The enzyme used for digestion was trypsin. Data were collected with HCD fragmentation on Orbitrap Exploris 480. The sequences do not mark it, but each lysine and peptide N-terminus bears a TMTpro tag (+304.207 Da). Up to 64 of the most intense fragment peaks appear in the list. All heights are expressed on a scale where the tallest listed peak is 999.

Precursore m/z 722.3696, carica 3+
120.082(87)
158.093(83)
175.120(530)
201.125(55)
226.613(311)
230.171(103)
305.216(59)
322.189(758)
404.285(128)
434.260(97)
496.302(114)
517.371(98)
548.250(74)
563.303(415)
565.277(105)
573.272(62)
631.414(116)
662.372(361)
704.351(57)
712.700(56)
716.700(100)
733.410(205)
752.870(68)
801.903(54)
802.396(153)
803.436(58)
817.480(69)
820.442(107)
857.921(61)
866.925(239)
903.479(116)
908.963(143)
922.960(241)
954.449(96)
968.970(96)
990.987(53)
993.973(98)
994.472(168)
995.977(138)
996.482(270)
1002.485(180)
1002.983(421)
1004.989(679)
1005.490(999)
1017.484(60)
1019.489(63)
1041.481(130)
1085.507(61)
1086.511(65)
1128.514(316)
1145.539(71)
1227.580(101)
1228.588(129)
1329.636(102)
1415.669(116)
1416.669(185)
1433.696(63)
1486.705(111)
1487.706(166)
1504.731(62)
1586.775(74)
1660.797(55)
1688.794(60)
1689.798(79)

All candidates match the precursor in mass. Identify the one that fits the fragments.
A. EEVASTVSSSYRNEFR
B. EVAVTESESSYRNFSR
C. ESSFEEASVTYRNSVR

A; EEVASTVSSSYRNEFR.

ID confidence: almost certain
Peak annotations: {"322.19": "y2", "175.12": "y1", "563.30": "b2", "662.37": "b3", "1128.51": "y9-17", "733.41": "b4", "1416.67": "y12-17 isotope", "1487.71": "y13-17 isotope", "1041.48": "y8-17", "1228.59": "y10-17 isotope", "903.48": "b6-18", "1415.67": "y12-17", "1486.71": "y13-17", "820.44": "b5", "565.28": "y4", "1227.58": "y10-17", "716.70": "precursor-17^3", "434.26": "b1", "954.45": "y7-17", "120.08": "imm. F", "158.09": "y1-17", "548.25": "y4-17", "1145.54": "y9", "573.27": "y9^2", "305.22": "intact tag", "704.35": "y5-17", "201.13": "TV internal", "801.90": "y14^2"}